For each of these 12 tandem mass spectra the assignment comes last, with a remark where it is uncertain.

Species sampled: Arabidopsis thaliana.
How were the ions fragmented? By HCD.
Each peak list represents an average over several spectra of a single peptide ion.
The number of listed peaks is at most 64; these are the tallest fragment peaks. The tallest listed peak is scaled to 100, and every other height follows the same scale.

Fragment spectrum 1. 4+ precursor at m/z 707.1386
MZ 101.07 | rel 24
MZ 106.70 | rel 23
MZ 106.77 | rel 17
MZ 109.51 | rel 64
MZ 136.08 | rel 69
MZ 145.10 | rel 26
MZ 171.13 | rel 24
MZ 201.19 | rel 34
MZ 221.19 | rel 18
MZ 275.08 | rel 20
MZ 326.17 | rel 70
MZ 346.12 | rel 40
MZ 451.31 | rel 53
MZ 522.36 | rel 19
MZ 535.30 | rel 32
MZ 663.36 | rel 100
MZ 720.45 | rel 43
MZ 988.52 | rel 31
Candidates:
#1 (itraq8)-TEQPLDVLVC(cam)NAAVYQPTAK(itraq8) | 0.90
Chemical formula: C111[13C]14H205N31[15N]2O38S | Calculated monoisotopic mass: 2824.5254 Da | Cleavages seen: 6 of 19
Peak identities:
  663.36 b3
  326.17 internal PLD
  136.08 imm(Y)
  451.31 y1
  720.45 y4
  346.12 internal C(cam)NA
  535.30 b2
  988.52 b6
  101.07 imm(Q)
  275.08 internal C(cam)N
  522.36 y2

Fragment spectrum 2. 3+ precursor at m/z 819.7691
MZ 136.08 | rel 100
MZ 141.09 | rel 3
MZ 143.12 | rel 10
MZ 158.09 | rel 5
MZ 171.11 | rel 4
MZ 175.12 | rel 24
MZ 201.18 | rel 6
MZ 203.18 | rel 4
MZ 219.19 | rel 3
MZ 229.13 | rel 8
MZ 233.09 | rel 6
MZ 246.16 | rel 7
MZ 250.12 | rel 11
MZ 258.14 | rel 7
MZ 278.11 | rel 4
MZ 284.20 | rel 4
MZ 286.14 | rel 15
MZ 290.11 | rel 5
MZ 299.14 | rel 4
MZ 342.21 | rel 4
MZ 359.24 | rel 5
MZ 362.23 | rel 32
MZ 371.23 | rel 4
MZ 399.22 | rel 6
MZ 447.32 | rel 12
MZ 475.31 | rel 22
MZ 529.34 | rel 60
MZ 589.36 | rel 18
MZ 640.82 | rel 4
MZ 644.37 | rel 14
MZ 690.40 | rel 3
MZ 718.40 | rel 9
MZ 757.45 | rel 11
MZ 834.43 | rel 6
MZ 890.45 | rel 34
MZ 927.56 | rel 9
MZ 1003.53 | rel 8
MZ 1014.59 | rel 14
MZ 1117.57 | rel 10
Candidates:
#1 (itraq8)-GINEDGINYYSGLIDGLIAR | 0.99
Chemical formula: C102[13C]7H173N28[15N]O35 | Calculated monoisotopic mass: 2456.2854 Da | Cleavages seen: 15 of 19
Peak identities:
  136.08 imm(Y)
  529.34 y5
  890.45 b6
  362.23 b1
  175.12 y1
  475.31 b2
  589.36 b3
  286.14 internal DGI
  1014.59 y10
  644.37 y6
  447.32 a2
  757.45 y7
  250.12 internal NY-CO
  143.12 internal GI-CO
  1117.57 b8
  927.56 y9
  718.40 b4
  1003.53 b7
  229.13 y2-NH3
  246.16 y2
  258.14 internal SGL
  399.22 internal GLID
  359.24 y3
  158.09 y1-NH3
  371.23 internal SGLI
  278.11 internal NY
  284.20 internal GLI
  342.21 y3-NH3
  171.11 internal GI
  690.40 a4

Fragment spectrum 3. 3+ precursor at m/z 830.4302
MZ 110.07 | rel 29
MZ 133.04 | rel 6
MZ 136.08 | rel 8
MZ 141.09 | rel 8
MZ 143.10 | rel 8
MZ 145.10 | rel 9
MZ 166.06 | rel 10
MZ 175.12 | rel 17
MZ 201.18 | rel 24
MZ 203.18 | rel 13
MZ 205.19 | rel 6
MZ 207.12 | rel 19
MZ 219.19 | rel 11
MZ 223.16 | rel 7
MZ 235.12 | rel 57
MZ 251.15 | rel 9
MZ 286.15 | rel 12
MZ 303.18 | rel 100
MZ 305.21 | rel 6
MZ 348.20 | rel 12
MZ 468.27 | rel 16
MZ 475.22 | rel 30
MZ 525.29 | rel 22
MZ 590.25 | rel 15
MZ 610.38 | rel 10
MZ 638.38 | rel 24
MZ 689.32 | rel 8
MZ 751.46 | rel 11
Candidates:
#1 (itraq8)-YGLLC(cam)GSDGLPHLIVN(deam)GDQR | 0.90
Chemical formula: C101[13C]7H173N30[15N]O34S | Calculated monoisotopic mass: 2488.2687 Da | Cleavages seen: 9 of 19
Peak identities:
  303.18 y2
  235.12 internal PH
  475.22 y4
  110.07 imm(H)
  638.38 b3
  525.29 b2
  207.12 internal PH-CO
  175.12 y1
  468.27 b1
  590.25 y5
  348.20 internal LPH
  286.15 y2-NH3
  751.46 b4
  610.38 a3
  251.15 internal HL
  689.32 y6
  136.08 imm(Y)
  223.16 internal HL-CO
  133.04 imm(C(cam))
  305.21 tag ion

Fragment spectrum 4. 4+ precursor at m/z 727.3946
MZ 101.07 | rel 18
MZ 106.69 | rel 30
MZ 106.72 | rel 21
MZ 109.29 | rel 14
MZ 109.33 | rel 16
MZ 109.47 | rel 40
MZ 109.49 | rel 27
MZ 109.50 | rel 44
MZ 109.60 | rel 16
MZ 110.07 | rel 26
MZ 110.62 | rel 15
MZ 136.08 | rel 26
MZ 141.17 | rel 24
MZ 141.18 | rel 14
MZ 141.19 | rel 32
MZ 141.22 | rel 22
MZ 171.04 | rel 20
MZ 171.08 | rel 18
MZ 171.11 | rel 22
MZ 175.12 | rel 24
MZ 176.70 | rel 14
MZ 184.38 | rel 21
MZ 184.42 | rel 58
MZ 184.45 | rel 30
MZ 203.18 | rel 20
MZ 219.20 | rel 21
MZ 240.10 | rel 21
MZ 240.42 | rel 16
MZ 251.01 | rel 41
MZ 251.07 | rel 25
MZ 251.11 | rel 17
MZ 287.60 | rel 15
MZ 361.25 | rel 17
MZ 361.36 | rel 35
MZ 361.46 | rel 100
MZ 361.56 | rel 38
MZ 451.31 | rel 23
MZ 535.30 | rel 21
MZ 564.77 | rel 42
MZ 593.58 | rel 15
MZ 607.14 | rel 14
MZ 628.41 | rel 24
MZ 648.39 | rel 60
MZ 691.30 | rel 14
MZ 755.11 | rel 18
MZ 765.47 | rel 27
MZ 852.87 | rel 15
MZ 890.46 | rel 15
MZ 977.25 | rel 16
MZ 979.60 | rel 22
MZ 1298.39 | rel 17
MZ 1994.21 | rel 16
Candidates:
#1 (itraq8)-ETLIEQAEQGVDYFTIHAGVLLR | 0.90
Chemical formula: C124[13C]7H208N33[15N]O40 | Calculated monoisotopic mass: 2905.5492 Da | Cleavages seen: 6 of 22
Peak identities:
  648.39 b3
  765.47 y7
  110.07 imm(H)
  136.08 imm(Y)
  175.12 y1
  628.41 y6
  979.60 y9
  535.30 b2
  101.07 imm(Q)

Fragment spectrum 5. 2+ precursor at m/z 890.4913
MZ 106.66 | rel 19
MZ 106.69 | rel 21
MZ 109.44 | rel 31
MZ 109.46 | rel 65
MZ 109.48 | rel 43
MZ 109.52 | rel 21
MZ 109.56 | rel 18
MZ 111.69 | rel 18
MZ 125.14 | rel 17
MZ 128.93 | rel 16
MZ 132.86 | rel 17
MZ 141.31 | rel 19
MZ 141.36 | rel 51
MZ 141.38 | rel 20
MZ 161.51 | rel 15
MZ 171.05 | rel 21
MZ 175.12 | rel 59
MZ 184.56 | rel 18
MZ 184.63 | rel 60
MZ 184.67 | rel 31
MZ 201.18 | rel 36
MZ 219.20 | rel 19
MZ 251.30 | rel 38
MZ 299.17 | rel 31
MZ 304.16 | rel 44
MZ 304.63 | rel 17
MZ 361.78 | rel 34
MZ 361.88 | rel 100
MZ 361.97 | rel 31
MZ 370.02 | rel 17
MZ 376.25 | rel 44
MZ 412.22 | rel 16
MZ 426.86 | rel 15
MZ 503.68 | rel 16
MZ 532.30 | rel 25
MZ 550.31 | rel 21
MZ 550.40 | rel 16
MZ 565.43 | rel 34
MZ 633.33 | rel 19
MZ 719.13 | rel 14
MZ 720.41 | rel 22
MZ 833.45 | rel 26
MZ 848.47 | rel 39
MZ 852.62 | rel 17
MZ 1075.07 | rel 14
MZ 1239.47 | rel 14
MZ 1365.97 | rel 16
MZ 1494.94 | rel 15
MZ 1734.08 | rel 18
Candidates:
#1 (itraq8)-ASSVAQVVTSLQ(deam)ER | 0.99
Chemical formula: C68[13C]7H130N21[15N]O27 | Calculated monoisotopic mass: 1778.9681 Da | Cleavages seen: 8 of 13
Peak identities:
  175.12 y1
  304.16 y2
  376.25 b1
  848.47 b6
  299.17 internal VAQ
  833.45 y7
  532.30 b3-H2O
  720.41 b5
  550.31 b3
  633.33 y5

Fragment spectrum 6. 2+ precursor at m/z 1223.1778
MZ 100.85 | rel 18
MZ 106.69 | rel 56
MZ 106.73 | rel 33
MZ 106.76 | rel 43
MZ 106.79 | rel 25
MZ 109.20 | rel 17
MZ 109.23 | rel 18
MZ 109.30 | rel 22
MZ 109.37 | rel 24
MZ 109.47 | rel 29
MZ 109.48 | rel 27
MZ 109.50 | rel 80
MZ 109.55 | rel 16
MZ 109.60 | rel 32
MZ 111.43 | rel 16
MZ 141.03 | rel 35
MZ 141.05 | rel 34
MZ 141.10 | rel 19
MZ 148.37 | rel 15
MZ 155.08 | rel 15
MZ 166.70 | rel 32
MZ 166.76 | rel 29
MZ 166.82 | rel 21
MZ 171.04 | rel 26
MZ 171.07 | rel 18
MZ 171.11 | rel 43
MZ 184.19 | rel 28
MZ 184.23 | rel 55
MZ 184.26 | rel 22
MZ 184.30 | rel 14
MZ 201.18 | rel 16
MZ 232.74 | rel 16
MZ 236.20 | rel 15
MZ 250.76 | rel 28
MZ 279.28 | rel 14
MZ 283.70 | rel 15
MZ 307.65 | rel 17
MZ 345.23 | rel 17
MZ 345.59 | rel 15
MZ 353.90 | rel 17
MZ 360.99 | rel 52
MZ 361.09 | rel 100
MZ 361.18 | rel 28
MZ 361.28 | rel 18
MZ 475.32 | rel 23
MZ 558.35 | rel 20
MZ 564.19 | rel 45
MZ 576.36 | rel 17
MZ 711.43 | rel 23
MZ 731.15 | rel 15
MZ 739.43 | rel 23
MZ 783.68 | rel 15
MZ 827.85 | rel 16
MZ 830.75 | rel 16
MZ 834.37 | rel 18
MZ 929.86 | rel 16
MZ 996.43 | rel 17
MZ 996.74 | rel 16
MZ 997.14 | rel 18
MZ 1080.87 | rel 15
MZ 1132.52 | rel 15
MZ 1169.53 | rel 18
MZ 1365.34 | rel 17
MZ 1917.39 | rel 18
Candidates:
#1 (itraq8)-LGTYWPYTPSIQLLYGLR | 0.60
#2 another sequence or form | 0.40
Peak identities:
  739.43 b4
  475.32 b2
  711.43 a4
  558.35 b3-H2O
  345.23 y3
  576.36 b3

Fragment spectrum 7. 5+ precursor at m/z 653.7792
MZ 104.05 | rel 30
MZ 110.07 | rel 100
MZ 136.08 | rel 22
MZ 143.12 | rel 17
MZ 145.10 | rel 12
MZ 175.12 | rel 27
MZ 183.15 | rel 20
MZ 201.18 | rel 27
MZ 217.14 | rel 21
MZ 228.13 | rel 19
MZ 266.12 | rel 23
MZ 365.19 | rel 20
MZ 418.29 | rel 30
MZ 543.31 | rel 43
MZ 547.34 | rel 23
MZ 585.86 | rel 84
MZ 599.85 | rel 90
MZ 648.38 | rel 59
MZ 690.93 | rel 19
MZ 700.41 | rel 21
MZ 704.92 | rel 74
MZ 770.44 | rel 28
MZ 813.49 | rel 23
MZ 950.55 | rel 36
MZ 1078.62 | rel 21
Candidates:
#1 (itraq8)-LEPTRPSIPIMLAVGAVHQHLIQNGLR | 0.90
Chemical formula: C139[13C]7H246N43[15N]O38S | Calculated monoisotopic mass: 3263.8596 Da | Cleavages seen: 12 of 26
Peak identities:
  110.07 imm(H)
  599.85 b8^2
  704.92 b10^2
  648.38 b9^2
  543.31 b7^2
  950.55 y8
  418.29 b1
  104.05 imm(M)
  770.44 b11^2
  175.12 y1
  547.34 b2
  813.49 y7
  266.12 internal HQ
  1078.62 y9
  700.41 y6
  365.19 internal VHQ
  228.13 internal AVG

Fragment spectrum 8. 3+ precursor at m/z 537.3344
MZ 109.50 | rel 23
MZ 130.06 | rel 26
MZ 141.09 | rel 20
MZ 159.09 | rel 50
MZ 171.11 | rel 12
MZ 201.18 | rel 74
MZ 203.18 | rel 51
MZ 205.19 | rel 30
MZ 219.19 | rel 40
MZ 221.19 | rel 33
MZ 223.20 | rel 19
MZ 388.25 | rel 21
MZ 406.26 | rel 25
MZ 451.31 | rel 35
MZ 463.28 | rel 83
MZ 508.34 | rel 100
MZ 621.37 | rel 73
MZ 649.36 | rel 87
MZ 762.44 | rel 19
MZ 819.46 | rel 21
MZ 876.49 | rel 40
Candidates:
#1 (itraq8)-TGWIGGLLGK(itraq8) | 0.65
#2 (itraq8)-TGWLGGLLGK(itraq8) | 0.35
Leucine and isoleucine cannot be told apart here.
Peak identities (first sequence):
  508.34 y2
  649.36 b3
  463.28 b2
  621.37 a3
  159.09 imm(W)
  876.49 b6
  451.31 y1
  406.26 b1
  819.46 b5
  762.44 b4
  171.11 internal IG

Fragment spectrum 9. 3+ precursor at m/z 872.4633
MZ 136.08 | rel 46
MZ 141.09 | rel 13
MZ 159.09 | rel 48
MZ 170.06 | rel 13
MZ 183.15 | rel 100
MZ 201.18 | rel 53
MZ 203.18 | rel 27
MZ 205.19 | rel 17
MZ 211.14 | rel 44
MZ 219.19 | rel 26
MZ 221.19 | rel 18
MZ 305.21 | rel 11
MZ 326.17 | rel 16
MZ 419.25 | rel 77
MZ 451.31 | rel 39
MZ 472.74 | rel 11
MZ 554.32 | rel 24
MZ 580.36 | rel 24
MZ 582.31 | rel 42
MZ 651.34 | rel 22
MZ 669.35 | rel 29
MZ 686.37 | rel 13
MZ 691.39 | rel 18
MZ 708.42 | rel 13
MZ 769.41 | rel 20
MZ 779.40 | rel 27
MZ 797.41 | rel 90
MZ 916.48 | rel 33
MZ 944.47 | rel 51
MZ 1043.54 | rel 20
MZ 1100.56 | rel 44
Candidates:
#1 (itraq8)-NYSQFVGFPIYTWQEK(itraq8) | 0.99
Chemical formula: C111[13C]14H179N27[15N]2O32 | Calculated monoisotopic mass: 2614.3681 Da | Cleavages seen: 10 of 15
Peak identities:
  183.15 internal PI-CO
  797.41 b4
  419.25 b1
  944.47 b5
  159.09 imm(W)
  136.08 imm(Y)
  211.14 internal PI
  1100.56 b7
  582.31 b2
  451.31 y1
  916.48 a5
  669.35 b3
  779.40 b4-H2O
  580.36 y2
  554.32 a2
  651.34 b3-H2O
  1043.54 b6
  769.41 a4
  691.39 y3-NH3
  708.42 y3
  305.21 tag ion

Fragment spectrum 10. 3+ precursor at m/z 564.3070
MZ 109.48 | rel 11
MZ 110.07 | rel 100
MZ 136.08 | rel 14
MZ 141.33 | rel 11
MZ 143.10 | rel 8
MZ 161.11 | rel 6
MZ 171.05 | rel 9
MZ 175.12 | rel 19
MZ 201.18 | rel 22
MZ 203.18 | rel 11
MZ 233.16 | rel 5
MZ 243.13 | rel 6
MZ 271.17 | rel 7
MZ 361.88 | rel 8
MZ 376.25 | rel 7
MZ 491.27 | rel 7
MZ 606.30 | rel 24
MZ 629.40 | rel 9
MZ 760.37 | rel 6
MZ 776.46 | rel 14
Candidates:
#1 (itraq8)-ADDATHFLEVIR | 0.99
Chemical formula: C68[13C]7H119N20[15N]O23 | Calculated monoisotopic mass: 1689.8993 Da | Cleavages seen: 6 of 11
Peak identities:
  110.07 imm(H)
  606.30 b3
  175.12 y1
  776.46 y6
  629.40 y5
  271.17 y2-NH3
  491.27 b2
  376.25 b1
  760.37 b5-H2O
  243.13 internal LE

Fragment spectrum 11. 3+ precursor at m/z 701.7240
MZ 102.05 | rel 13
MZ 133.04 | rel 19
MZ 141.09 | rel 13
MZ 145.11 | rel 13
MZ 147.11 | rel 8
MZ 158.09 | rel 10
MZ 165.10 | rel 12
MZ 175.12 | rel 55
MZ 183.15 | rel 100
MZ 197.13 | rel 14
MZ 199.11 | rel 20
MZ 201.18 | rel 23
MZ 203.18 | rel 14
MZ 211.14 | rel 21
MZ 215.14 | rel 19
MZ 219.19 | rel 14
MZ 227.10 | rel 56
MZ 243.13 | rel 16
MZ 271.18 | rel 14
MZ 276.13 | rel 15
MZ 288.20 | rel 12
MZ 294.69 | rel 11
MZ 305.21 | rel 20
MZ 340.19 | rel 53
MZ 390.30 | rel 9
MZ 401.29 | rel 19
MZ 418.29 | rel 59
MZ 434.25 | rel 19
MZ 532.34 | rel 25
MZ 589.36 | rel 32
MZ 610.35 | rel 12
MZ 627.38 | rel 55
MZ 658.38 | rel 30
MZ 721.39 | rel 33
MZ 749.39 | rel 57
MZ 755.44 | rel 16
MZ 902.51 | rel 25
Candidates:
#1 (itraq8)-LNGC(cam)PIELFQPEILR | 0.99
Chemical formula: C88[13C]7H155N24[15N]O26S | Calculated monoisotopic mass: 2102.1501 Da | Cleavages seen: 10 of 14
Peak identities:
  183.15 internal PI-CO
  418.29 b1
  749.39 b4
  227.10 internal PE
  627.38 y5
  175.12 y1
  340.19 internal PIE
  721.39 a4
  589.36 b3
  902.51 y7
  532.34 b2
  211.14 internal PI
  199.11 internal PE-CO
  305.21 tag ion
  401.29 y3
  215.14 internal IE-CO
  133.04 imm(C(cam))
  755.44 y6
  243.13 internal IE
  276.13 internal FQ
  271.18 y2-NH3
  102.05 imm(E)
  610.35 y5-NH3
  288.20 y2
  158.09 y1-NH3
  390.30 a1

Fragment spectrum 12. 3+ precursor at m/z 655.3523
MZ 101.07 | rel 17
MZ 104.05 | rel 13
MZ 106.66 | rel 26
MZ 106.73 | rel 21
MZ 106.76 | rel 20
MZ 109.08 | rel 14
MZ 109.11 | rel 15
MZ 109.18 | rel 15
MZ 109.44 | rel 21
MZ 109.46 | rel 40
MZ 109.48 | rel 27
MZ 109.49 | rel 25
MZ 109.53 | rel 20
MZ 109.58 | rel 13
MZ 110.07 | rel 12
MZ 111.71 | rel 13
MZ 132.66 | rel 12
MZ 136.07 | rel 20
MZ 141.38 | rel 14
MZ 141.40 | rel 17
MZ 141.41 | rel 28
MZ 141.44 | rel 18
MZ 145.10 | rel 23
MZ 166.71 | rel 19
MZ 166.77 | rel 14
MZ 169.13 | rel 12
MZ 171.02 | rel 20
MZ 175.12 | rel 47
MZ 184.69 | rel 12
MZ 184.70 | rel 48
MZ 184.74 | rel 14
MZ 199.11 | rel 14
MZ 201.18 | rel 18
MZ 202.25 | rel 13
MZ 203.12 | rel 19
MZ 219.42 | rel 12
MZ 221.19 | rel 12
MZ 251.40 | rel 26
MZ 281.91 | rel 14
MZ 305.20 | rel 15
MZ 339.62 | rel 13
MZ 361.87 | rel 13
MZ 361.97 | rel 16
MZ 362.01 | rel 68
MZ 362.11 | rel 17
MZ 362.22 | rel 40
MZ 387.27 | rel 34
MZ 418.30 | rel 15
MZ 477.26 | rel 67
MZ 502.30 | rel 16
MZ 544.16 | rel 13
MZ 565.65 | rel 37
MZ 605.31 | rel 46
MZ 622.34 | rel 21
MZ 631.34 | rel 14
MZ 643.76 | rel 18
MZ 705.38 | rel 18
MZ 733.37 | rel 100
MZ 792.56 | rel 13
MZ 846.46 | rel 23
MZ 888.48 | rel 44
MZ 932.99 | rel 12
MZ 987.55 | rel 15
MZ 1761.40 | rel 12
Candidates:
#1 (itraq8)-GDQQIMVGSLEDVLR | 0.99
Chemical formula: C76[13C]7H142N23[15N]O28S | Calculated monoisotopic mass: 1963.0351 Da | Cleavages seen: 10 of 14
Peak identities:
  733.37 b4
  477.26 b2
  175.12 y1
  605.31 b3
  888.48 y8
  387.27 y3
  846.46 b5
  705.38 a4
  101.07 imm(Q)
  502.30 y4
  987.55 y9
  631.34 y5
  104.05 imm(M)